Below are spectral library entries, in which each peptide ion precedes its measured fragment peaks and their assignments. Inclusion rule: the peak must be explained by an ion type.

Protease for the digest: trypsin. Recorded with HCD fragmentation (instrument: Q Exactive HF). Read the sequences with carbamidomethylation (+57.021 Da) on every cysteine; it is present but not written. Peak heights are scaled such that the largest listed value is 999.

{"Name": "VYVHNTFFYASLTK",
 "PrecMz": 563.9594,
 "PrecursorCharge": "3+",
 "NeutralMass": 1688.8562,
 "peaks": [[682.3771, 999, "y(6)"], [829.4459, 773, "y(7)"], [519.3135, 760, "y(5)"], [448.2766, 606, "y(4)"], [235.1438, 534, "a(2)"], [237.1350, 525, "int VH"], [714.3569, 436, "b(6)"], [248.1604, 403, "y(2)"], [861.4227, 246, "b(7)"], [1191.5994, 222, "y(10)"], [1008.4908, 217, "b(8)"], [361.2444, 213, "y(3)"], [696.3445, 198, "b(6)-H2O"], [173.1283, 175, "int SL-CO"], [209.1394, 166, "int VH-CO"], [400.1971, 164, "int YVH"], [976.5104, 163, "y(8)"], [263.1387, 151, "b(2)"], [665.3345, 147, "y(11)++ isotope"], [664.8331, 130, "y(11)++"], [201.1232, 127, "int SL"], [843.4166, 126, "b(7)-H2O"]]}
ID confidence: 0.99

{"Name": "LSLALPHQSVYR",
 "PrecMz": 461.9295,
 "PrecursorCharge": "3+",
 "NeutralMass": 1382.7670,
 "peaks": [[886.4526, 999, "y(7)"], [443.7300, 648, "y(7)++"], [173.1285, 488, "a(2)"], [272.1604, 441, "int SLA"], [201.1231, 379, "b(2)"], [395.2040, 295, "y(6)++"], [652.3403, 217, "y(5)"], [524.2833, 159, "y(4)"], [789.3995, 123, "y(6)"], [535.7896, 92, "y(9)++"], [1070.5692, 83, "y(9)"], [500.2735, 81, "y(8)++"], [635.8482, 79, "y(11)++"], [183.1126, 71, "b(2)-H2O"], [999.5280, 71, "y(8)"], [296.1971, 67, "b(3)-H2O"], [175.1190, 64, "y(1)"], [592.3323, 64, "y(10)++"]]}
ID confidence: 0.99

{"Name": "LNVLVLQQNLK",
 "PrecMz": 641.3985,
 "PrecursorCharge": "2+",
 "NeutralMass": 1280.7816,
 "peaks": [[228.1340, 999, "b(2)"], [327.2023, 580, "b(3)"], [842.5093, 559, "y(7)"], [743.4406, 527, "y(6)"], [955.5925, 476, "y(8)"], [1054.6619, 196, "y(9)"], [630.3569, 183, "y(5)"], [440.2858, 135, "b(4)"], [211.1075, 106, "b(2)-NH3"], [502.2970, 104, "y(4)"], [213.1595, 102, "int VL"], [426.2713, 86, "int NVLV"], [374.2390, 76, "y(3)"], [613.3278, 75, "y(5)-NH3"], [185.1646, 68, "int VL-CO"], [539.3546, 63, "b(5)"]]}
ID confidence: 0.99

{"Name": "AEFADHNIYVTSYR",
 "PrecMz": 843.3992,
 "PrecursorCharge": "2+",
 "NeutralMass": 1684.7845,
 "peaks": [[1015.5197, 999, "y(8)"], [788.3930, 714, "y(6)"], [743.3591, 608, "y(12)++"], [526.2617, 459, "y(4)"], [901.4781, 447, "y(7)"], [1267.6042, 443, "y(10)"], [201.0868, 405, "b(2)"], [1152.5765, 402, "y(9)"], [834.8917, 383, "precursor-NH3++"], [576.7943, 372, "y(9)++"], [785.3198, 346, "b(7)"], [348.1555, 337, "b(3)"], [625.3307, 313, "y(5)"], [671.2773, 274, "b(6)"], [898.4034, 264, "b(8)"], [175.1189, 258, "y(1)"], [834.3962, 253, "precursor-H2O++"], [425.2137, 197, "y(3)"], [643.2841, 179, "a(6)"], [1338.6421, 176, "y(11)"], [669.8227, 175, "y(11)++"], [1061.4652, 159, "b(9)"], [334.1394, 132, "int FAD"], [173.0922, 130, "a(2)"], [1160.5309, 129, "b(10)"], [634.3048, 112, "y(10)++"], [252.1088, 109, "int HN"], [534.2219, 105, "b(5)"], [253.0931, 78, "int DH"], [419.1926, 70, "b(4)"], [471.1995, 70, "int FADH"], [734.3553, 68, "y(12)-H2O++"], [870.4126, 68, "a(8)"]]}
ID confidence: 0.99

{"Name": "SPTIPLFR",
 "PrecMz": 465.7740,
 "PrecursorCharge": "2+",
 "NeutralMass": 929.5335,
 "peaks": [[532.3243, 999, "y(4)"], [746.4556, 318, "y(6)"], [268.1289, 241, "b(3)-H2O"], [157.0972, 164, "a(2)"], [645.4083, 146, "y(5)"], [185.0919, 132, "b(2)"], [286.1394, 128, "b(3)"], [266.6654, 90, "y(4)++"], [187.1439, 80, "int TI-CO"], [175.1189, 66, "y(1)"], [381.2129, 65, "b(4)-H2O"], [197.1283, 59, "int TI-H2O"], [422.2580, 53, "y(7)++"], [515.2974, 53, "y(4)-NH3"], [199.1075, 43, "int PT"], [181.0971, 35, "int PT-H2O"], [215.1390, 21, "int TI"]]}
ID confidence: 0.99